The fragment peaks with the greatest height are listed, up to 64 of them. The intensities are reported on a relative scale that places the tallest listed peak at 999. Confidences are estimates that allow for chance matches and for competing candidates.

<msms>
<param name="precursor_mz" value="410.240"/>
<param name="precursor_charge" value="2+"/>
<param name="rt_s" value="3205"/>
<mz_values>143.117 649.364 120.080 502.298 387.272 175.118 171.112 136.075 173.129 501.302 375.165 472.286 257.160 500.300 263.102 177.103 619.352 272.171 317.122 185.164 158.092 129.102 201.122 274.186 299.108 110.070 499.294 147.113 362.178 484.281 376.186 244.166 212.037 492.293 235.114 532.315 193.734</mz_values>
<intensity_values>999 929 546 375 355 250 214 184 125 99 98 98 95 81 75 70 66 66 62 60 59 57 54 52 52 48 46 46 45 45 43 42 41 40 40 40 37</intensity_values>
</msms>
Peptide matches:
- AVFDIVR, probability 0.99
Modified residues: none; Formula: C38H62N10O10; Calculated mass: 818.4650 Da; Explained intensity: 72%; Bond coverage: 5 of 6; Protein match: Erlin-1 (ERLIN1, O75477); Termini: one end was not made by the enzyme
Ions assigned: imm F 120.080, a2 143.117, y1-NH3 158.092, b2 171.112, y1 175.118, y2-NH3 257.160, internal FD 263.102, y2 274.186, internal FDI 376.186, y3 387.272, y4-H2O 484.281, y4 502.298, y5 649.364

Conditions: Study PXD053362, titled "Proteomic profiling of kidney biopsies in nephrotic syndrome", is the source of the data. Species: Homo sapiens. The sample: material: laser-microdissected kidney biopsy tissue (FFPE); clinical group: idiopathic nephrotic syndrome. Protein cleavage by trypsin. For these measurements the instrument was Orbitrap Exploris 480 and fragmentation was done by HCD.